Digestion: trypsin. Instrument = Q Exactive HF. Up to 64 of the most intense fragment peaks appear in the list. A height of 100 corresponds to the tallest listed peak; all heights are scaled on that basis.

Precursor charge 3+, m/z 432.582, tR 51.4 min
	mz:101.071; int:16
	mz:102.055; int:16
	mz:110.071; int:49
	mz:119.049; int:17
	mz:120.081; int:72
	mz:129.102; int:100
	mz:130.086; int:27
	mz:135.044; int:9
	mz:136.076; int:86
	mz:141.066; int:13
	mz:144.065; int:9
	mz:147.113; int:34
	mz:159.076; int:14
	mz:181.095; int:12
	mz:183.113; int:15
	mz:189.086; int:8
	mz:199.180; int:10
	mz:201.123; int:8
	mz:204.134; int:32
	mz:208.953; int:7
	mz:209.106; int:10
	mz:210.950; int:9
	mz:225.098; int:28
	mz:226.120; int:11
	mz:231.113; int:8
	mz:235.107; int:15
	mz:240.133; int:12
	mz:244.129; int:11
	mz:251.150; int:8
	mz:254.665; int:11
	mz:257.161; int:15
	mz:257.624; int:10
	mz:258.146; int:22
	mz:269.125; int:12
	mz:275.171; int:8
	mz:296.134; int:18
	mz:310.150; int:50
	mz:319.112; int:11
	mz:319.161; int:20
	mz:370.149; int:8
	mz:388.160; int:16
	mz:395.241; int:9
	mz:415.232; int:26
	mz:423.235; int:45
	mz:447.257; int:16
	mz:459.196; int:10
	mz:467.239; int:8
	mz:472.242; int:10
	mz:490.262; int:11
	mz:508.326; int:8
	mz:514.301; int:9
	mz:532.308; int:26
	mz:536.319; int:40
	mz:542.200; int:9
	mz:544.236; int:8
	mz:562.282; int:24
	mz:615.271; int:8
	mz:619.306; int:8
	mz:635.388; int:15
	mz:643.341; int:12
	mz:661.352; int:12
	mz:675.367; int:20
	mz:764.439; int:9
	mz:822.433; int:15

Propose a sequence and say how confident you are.
TAHILVEVGTQK
Probability correct: 99%

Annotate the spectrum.
101.071 [Imm-Q], 102.055 [Imm-E], 110.071 [Imm-H], 129.102 [y1-18], 130.086 [y1-17], 147.113 [y1], 257.161 [y2-18], 258.146 [y2-17], 275.171 [y2], 310.150 [b3], 395.241 [a4], 415.232 [y4-18], 423.235 [b4], 508.326 [a5], 514.301 [y5-18], 532.308 [y5], 536.319 [b5], 635.388 [b6], 643.341 [y6-18], 661.352 [y6], 764.439 [b7]

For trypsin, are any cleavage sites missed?
Zero.

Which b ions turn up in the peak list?
b3, b4, b5, b6 and b7.

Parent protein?
Large ribosomal subunit protein uL22 (rplV, A0AAI8MLL1), residues 95 to 106.